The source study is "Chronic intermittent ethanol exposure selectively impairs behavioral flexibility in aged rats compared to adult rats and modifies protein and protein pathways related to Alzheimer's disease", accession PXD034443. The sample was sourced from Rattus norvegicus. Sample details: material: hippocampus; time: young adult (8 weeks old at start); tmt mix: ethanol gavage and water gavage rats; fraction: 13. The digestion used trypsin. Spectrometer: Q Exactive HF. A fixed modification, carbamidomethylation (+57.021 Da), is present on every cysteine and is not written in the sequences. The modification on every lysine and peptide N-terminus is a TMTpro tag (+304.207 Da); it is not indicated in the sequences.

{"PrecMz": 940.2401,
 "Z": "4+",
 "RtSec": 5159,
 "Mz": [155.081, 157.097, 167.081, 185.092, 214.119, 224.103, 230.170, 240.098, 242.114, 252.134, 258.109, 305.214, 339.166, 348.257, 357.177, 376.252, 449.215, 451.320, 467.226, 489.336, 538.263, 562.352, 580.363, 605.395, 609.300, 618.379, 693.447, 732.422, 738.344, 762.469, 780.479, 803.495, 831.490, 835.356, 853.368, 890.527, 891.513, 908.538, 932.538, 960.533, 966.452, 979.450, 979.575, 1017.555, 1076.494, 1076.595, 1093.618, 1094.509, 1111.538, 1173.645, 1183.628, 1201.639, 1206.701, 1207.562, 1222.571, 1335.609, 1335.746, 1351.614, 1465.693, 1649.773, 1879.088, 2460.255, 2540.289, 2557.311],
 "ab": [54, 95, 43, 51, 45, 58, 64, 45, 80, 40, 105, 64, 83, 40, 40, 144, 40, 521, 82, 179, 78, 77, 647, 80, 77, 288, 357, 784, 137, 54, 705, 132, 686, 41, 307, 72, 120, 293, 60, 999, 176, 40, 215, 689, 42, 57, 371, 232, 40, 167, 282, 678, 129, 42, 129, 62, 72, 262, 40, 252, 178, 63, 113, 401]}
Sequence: ALENVEGPSPPGSQAAEDLQQEINAQSLEK
Confidence: 99%
Chemical formula: C148[13C]14H263N39[15N]4O58
Error: +0.3 ppm
Bonds covered: 18 of 29
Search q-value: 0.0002
Neutral mass: 3756.931 Da
Peak labels: internal GP = 155.081 | internal PS-CO = 157.097 | internal PS-H2O = 167.081 | internal PS = 185.092 | internal NV = 214.119 | internal GPS-H2O = 224.103 | internal QE-H2O = 240.098 | internal GPS = 242.114 | internal PPG = 252.134 | internal QE = 258.109 | cleaved tag = 305.214 | internal GPSP = 339.166 | a1 = 348.257 | internal LEN = 357.177 | b1 = 376.252 | y1 = 451.320 | internal PPGSQ = 467.226 | b2 = 489.336 | internal PPGSQA = 538.263 | y2-H2O = 562.352 | y2 = 580.363 | b3 = 618.379 | y3 = 693.447 | b4 = 732.422 | y4-H2O = 762.469 | y4 = 780.479 | a5 = 803.495 | b5 = 831.490 | y5-H2O = 890.527 | y5-NH3 = 891.513 | y5 = 908.538 | a6 = 932.538 | b6 = 960.533 | y6 = 979.575 | b7 = 1017.555 | y7-NH3 = 1076.595 | y7 = 1093.618 | a9 = 1173.645 | b9-H2O = 1183.628 | b9 = 1201.639 | y8 = 1206.701 | y9 = 1335.746 | y20 = 2460.255 | y21-NH3 = 2540.289 | y21 = 2557.311